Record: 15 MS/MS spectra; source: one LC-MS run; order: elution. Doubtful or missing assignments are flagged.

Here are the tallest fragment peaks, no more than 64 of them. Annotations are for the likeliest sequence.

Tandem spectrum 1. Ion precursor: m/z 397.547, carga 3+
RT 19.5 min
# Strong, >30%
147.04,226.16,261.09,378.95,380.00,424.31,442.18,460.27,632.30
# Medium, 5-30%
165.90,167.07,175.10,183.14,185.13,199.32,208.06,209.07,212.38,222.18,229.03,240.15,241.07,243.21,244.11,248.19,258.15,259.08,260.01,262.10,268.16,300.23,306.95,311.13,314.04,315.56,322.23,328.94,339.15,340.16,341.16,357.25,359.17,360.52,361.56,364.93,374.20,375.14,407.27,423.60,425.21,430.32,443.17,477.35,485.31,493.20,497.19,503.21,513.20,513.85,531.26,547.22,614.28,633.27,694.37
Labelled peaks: no assignments
Top hit: unidentified

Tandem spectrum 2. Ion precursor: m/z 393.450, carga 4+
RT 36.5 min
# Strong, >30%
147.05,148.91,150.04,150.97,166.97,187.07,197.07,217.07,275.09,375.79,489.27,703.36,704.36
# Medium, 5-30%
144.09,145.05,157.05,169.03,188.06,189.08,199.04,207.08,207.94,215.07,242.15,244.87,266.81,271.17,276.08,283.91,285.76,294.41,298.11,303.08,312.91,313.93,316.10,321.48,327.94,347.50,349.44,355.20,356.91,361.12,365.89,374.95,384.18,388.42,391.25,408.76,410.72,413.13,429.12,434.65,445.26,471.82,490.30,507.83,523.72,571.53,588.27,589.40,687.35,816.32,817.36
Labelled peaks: no assignments
Top hit: no reliable match

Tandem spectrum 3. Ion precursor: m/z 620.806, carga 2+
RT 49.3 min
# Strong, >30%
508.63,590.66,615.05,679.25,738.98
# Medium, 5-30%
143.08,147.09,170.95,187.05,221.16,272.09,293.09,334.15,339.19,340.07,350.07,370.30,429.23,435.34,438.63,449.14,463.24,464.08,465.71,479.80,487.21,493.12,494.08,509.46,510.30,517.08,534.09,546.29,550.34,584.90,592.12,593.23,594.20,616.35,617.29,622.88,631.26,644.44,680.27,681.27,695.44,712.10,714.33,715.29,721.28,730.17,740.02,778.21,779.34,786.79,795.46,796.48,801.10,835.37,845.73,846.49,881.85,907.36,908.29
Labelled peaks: y4 = 493.12, y5 +V = 592.12, y6 +S = 679.25, y7 +V = 778.21, y8 +E = 907.36, b2 +LG = 170.95, b3 +Y = 334.15, b4 +E = 463.24, y2-NH3 = 272.09, b6-H2O = 631.26, a2 = 143.08, y6 iso1 = 680.27, y8 iso1 = 908.29
Top hit: LGYEVSVGM(+15.99)NR
Est. probability: 65%
Not ruled out: anything else [35%]

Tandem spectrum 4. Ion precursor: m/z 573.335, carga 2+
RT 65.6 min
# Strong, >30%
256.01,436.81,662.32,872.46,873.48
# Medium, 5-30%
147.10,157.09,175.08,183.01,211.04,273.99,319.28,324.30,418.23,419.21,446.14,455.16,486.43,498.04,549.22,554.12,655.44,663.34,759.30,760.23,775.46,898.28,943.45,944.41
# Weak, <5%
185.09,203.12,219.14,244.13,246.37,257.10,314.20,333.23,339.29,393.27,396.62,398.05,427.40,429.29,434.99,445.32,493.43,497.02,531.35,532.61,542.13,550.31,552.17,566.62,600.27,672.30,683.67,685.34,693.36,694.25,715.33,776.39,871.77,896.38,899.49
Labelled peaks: y3 +TAK = 319.28, y4 +V = 418.23, y5 +M = 549.22, y6 +I = 662.32, y7 +I = 775.46, y8 +P = 872.46, y8 2+ = 436.81, b2 +SS = 175.08, b2-H2O = 157.09, b3-H2O = 256.01, y5 iso1 = 550.31, y6 iso1 = 663.34, y7 iso1 = 776.39, y8 iso1 = 873.48
Top hit: SSVPIIMVTAK
Est. probability: 99%

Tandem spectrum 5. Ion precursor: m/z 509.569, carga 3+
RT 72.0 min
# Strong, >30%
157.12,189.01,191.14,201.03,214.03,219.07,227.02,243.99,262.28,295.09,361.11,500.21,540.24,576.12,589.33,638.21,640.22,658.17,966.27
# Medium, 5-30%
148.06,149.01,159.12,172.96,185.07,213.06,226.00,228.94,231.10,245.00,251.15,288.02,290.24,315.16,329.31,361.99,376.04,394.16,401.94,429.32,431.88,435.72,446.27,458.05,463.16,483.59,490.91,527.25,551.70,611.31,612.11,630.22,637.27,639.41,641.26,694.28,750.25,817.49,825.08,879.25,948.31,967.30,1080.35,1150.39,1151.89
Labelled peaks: no assignments
Top hit: no reliable match

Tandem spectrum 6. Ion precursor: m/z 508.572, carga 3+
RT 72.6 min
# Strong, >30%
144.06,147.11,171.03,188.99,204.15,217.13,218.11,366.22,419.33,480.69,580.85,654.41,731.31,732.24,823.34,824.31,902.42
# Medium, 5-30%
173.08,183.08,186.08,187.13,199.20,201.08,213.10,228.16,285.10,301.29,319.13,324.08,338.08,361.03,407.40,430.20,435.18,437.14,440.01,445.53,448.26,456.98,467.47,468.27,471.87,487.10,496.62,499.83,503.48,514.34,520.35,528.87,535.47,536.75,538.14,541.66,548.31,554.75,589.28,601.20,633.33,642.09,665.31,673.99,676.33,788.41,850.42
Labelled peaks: y1 +K = 147.11, y2 +G = 204.15, y3 +D = 319.13, y4 +E = 448.26, y6 +EV = 676.33, y7 +F = 823.34, y8 2+ +H = 480.69, y10 2+ +SL = 580.85, y11 2+ +F = 654.41, b2 +DT = 217.13, y2-H2O = 186.08, y2-NH3 = 187.13, y4-H2O = 430.20, a2 = 188.99, y7 iso1 = 824.31
Top hit: DTFSLHFEVEDGK
Est. probability: 99%

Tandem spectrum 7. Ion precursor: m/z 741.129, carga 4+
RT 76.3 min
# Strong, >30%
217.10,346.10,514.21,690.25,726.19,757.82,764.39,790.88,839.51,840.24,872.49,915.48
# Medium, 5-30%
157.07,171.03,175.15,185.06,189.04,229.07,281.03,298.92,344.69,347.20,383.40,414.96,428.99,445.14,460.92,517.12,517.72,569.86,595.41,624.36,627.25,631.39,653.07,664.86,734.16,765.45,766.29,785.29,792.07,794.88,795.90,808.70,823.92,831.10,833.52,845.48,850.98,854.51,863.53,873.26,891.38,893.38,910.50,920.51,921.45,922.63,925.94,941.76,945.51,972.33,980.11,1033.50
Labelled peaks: no assignments
Top hit: no reliable match

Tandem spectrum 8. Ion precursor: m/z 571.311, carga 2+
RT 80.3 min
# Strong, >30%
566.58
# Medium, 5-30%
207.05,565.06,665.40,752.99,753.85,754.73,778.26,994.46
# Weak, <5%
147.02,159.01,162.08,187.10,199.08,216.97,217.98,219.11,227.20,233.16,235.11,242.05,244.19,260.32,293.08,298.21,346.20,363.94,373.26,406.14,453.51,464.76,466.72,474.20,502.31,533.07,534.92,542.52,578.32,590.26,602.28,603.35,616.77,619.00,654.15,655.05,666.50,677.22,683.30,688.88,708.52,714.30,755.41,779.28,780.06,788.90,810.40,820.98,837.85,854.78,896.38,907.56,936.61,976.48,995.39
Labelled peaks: y1 +K = 147.02, y3 +LL = 373.26, y5 +YE = 665.40, y6 +I = 778.26, y7 +E = 907.56, y8 +S = 994.46, b2 +FS = 235.11, b3 +E = 363.94, y8-H2O = 976.48, b2-H2O = 216.97, b3-H2O = 346.20, a2 = 207.05, y5 iso1 = 666.50, y6 iso1 = 779.28
Top hit: FSEIYELLK
Est. probability: 99%

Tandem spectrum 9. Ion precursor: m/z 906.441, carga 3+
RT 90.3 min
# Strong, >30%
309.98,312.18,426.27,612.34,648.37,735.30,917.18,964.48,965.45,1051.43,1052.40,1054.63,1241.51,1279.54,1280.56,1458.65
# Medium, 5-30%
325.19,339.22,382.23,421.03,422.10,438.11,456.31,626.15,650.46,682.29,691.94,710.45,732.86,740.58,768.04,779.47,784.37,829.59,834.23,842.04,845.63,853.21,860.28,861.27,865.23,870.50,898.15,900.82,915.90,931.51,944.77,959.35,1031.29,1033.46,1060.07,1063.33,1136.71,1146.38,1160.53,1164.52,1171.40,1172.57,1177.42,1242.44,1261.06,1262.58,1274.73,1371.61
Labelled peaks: no assignments
Top hit: none found

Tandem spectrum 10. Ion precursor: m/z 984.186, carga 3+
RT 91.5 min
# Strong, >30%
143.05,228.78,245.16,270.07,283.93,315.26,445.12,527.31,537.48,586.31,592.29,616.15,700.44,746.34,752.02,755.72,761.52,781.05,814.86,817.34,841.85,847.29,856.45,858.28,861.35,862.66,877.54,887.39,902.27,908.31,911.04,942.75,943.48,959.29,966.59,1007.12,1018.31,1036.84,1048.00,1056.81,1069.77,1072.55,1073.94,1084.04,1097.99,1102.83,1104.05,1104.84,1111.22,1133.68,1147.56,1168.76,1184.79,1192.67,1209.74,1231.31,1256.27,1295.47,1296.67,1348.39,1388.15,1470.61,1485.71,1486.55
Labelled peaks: no assignments
Top hit: unknown

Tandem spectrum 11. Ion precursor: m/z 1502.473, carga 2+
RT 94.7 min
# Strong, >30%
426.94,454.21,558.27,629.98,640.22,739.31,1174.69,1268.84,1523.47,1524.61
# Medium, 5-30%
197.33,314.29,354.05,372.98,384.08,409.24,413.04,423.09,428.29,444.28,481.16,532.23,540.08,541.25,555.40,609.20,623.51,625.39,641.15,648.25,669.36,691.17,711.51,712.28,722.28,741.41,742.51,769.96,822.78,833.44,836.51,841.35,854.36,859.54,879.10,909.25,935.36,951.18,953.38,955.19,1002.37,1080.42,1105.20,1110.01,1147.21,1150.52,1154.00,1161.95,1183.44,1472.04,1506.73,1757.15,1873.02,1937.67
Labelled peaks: no assignments
Top hit: no confident match

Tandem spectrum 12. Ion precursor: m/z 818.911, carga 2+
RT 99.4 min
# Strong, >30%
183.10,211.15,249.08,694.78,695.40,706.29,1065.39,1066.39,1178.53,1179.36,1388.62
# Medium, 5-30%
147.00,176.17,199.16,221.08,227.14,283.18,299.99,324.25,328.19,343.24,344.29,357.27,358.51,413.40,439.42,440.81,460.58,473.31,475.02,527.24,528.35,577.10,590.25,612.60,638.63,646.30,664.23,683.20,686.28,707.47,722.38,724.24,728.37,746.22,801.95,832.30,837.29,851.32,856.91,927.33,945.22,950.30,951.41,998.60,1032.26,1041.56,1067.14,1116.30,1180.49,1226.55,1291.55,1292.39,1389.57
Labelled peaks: y1 +K = 147.00, y5 = 577.10, y6 +E = 706.29, y8 +MI = 950.30, y9 +D = 1065.39, y10 +L = 1178.53, y11 +I = 1291.55, y11 2+ = 646.30, y12 +P = 1388.62, y12 2+ = 694.78, b2 +FT = 249.08, b3-H2O = 328.19, a2 = 221.08, y6 iso1 = 707.47, y10 iso1 = 1179.36, y12 iso1 = 1389.57
Top hit: FTPILDMIEDDSLK
Est. probability: 95%

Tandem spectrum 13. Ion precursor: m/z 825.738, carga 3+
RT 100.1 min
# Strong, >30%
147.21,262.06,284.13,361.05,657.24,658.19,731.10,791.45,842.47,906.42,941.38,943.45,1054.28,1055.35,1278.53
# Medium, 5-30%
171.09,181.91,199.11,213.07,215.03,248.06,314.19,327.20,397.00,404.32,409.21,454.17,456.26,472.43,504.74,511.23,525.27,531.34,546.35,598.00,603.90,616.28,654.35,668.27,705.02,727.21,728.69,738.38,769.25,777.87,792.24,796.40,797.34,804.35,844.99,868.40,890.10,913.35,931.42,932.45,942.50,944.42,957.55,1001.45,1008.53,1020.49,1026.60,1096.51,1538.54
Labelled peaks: y1 +K = 147.21, y2 +T = 248.06, y3 +L = 361.05, y5 +GI = 531.34, y7 +M(+15.99)L = 791.45, y8 +D = 906.42, b5 = 616.28, b6 +D = 731.10, b8 +PL = 941.38, b9 +I = 1054.28, b13 2+ = 728.69, y4-H2O = 456.26, b2-H2O = 213.07, a8 = 913.35, b18 2+ or y9-H2O = 1001.45, b8 iso1 = 942.50, b9 iso1 = 1055.35
Top hit: DDDRNDPLITDDALDM(+15.99)LGILTK
Est. probability: 98%

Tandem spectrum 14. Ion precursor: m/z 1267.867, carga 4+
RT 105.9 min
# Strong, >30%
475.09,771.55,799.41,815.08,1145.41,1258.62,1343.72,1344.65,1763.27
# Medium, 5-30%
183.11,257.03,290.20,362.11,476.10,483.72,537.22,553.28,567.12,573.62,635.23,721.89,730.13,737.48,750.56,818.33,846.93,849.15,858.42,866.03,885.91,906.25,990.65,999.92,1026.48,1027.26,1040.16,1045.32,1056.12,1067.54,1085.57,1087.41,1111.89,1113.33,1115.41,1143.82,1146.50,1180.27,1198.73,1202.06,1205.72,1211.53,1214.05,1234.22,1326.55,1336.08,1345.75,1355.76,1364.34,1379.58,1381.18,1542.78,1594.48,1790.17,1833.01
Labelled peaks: no assignments
Top hit: none found

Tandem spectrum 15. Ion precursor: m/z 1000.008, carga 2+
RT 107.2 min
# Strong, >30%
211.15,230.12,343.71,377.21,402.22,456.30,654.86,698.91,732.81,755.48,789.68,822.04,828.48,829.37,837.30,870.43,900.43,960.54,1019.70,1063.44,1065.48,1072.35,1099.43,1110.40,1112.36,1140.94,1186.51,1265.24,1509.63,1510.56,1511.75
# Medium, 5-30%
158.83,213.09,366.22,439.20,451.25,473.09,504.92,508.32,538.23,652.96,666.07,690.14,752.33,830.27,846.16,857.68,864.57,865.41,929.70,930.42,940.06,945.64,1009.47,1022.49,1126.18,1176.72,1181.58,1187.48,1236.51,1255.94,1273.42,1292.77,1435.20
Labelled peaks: y4 = 402.22, y7 +YTY = 829.37, y10 +DEI = 1186.51, y13 +PLL = 1509.63, y13 2+ = 755.48, b2 +DN = 230.12, b3 +F = 377.21, b2-NH3 = 213.09, b4-NH3 = 473.09, y7 iso1 = 830.27, y10 iso1 = 1187.48, y13 iso1 = 1510.56
Top hit: DNFLPLLDEIYTYPASK
Est. probability: 95%

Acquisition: organism=Filifactor alocis. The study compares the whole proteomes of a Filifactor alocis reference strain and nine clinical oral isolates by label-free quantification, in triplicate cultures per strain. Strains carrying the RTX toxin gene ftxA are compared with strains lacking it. The sample: material: cells; medium: fastidious anaerobe agar; time: 3 days; extract: tryptic digest (PreOmics iST). Digested with trypsin. The instrument in this experiment was Orbitrap Fusion; ions were fragmented by HCD. Fragment tolerance: 0.5 m/z.